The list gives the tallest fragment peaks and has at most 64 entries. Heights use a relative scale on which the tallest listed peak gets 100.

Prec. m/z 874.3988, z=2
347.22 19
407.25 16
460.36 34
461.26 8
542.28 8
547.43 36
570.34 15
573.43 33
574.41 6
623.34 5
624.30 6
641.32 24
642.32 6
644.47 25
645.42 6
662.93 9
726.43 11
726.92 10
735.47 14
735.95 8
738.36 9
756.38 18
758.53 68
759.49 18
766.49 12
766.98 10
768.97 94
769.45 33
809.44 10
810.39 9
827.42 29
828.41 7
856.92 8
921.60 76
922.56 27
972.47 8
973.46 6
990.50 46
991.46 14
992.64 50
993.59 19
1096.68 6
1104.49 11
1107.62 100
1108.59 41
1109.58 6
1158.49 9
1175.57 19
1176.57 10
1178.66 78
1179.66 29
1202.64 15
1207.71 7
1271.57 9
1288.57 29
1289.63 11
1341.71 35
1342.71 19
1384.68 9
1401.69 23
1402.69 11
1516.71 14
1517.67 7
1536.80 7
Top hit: YDQYADAYNALLDGR [almost certain, 99%]
Molecular formula: C77H110N20O27
Matched intensity: 79%
Taxon: Bifidobacterium longum
Measured neutral mass: 1746.783 Da
Assigned peaks: 1107.62 y10, 1178.66 y11, 921.60 y8, 758.53 y7, 992.64 y9, 990.50 b8, 1108.59 y10 isotope, 1341.71 y12, 460.36 y4, 573.43 y5, 827.42 b7, 1179.66 y11 isotope, 1288.57 b11, 922.56 y8 isotope, 644.47 y6, 641.32 b5, 1401.69 b12, 347.22 y3, 1175.57 b10, 1342.71 y12 isotope, 993.59 y9 isotope, 756.38 b6, 759.49 y7 isotope, 407.25 b3, 570.34 b4, 1516.71 b13, 735.47 y13++, 991.46 b8 isotope, 1402.69 b12 isotope, 1289.63 b11 isotope, 1104.49 b9, 726.43 y13-H2O++, 809.44 b7-H2O, 1176.57 b10 isotope, 1271.57 b11-NH3, 1384.68 b12-NH3, 738.36 b6-H2O, 1158.49 b10-NH3, 972.47 b8-H2O, 542.28 a4, 1517.67 b13 isotope, 828.41 b7 isotope, 574.41 y5 isotope, 642.32 b5 isotope, 645.42 y6 isotope, 624.30 b5-NH3, 623.34 b5-H2O

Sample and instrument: Species listed for the study: Bifidobacterium longum subsp. infantis and Bifidobacterium longum subsp. infantis ATCC 15697 = JCM 1222 = DSM 20088. Experimental condition: strain: ATCC 15697 (UMA 272); material: cells; medium: modified MRS with L-cysteine 0.03% only; time: mid-exponential phase. Proteolysis: trypsin. Analysis was carried out on Orbitrap Fusion. Fragment m/z values are accurate only to about 0.5.